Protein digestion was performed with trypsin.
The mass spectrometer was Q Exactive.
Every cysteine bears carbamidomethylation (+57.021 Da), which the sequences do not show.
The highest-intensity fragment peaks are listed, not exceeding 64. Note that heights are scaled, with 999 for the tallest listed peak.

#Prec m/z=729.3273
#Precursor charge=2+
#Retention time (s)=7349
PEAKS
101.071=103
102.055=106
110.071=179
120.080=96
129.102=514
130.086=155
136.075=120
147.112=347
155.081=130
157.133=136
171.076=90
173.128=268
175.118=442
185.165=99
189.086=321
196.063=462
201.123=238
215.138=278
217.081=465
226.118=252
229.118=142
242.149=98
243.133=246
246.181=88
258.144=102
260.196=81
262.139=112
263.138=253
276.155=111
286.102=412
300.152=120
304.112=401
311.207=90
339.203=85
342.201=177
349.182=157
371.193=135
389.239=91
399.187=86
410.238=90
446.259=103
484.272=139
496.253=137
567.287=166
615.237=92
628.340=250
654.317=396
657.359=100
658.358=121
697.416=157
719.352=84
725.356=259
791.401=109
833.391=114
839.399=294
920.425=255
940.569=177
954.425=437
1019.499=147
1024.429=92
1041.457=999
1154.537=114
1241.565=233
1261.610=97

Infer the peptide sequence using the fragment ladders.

The precursor at m/z 729.3273, charge 2+, has a neutral mass of 1456.640 Da.

y ions, from the C-terminus, starting at water plus a proton (19.018):
y1 175.118: +156.100 = R
y3 349.182: +174.064 = a gap consistent with S + S
y4 496.253: +147.071 = F
y5 567.287: +71.034 = A
y6 654.317: +87.030 = S
y7 725.356: +71.039 = A
y8 839.399: +114.043 = N
y9 954.425: +115.026 = D
y10 1041.457: +87.032 = S
y11 1154.537: +113.080 = L/I
y12 1241.565: +87.028 = S
MH+ exceeds the last y ion by 216.08, corresponding to tentatively D + T, or E + S, order unknown

For the b series, read from the N-terminus and start from a proton (1.007):
b2 217.081: +216.074 = tentatively D + T, or E + S, order unknown
b3 304.112: +87.031 = S

What the steps support is <216.074>SLSDNASAF<174.064>R; they leave the rest open. L = Leu or Ile.

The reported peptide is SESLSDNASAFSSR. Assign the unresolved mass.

216.074 Da is SE, whose residues add up to 216.075.
174.064 Da is SS, whose residues add up to 174.064.
The whole peptide comes to 1456.643 Da, against 1456.640 measured.

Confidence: near certain, 99%
Explained peaks: 175.118 y1 | 349.182 y3 | 496.253 y4 | 567.287 y5 | 654.317 y6 | 725.356 y7 | 839.399 y8 | 954.425 y9 | 1041.457 y10 | 1154.537 y11 | 1241.565 y12 | 217.081 b2 | 304.112 b3 | 1024.429 y10-NH3 | 286.102 b3-H2O | 399.187 b4-H2O | 189.086 a2 | 173.128 SL-CO internal | 201.123 SL internal | 102.055 imm. E | 120.080 imm. F